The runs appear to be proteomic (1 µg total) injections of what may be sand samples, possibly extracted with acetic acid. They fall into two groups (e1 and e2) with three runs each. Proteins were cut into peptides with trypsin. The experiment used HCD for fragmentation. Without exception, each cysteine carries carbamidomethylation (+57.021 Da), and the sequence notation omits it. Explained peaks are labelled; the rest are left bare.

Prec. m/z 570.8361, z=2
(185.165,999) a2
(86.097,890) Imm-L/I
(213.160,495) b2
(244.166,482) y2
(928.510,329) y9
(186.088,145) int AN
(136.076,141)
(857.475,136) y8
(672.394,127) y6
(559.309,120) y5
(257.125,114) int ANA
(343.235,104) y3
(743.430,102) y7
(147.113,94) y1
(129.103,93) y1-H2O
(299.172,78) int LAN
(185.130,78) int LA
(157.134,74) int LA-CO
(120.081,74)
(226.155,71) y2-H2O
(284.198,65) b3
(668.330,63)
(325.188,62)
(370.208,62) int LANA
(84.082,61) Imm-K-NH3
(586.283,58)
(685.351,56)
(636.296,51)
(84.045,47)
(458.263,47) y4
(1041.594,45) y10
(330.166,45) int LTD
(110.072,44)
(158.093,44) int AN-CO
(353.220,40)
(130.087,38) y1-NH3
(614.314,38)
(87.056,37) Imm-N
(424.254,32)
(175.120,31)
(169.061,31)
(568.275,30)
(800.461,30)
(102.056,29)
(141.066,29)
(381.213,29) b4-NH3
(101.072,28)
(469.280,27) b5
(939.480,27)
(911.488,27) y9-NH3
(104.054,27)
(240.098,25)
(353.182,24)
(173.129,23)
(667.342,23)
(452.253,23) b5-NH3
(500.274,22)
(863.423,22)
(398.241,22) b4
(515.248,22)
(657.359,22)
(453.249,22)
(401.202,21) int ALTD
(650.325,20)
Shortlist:
1. VLANALTDVPK | secure, 99%
Molecular formula: C51H89N13O16
Calculated monoisotopic mass: 1139.6550 Da
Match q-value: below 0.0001
Order not fixed by the main ion series: none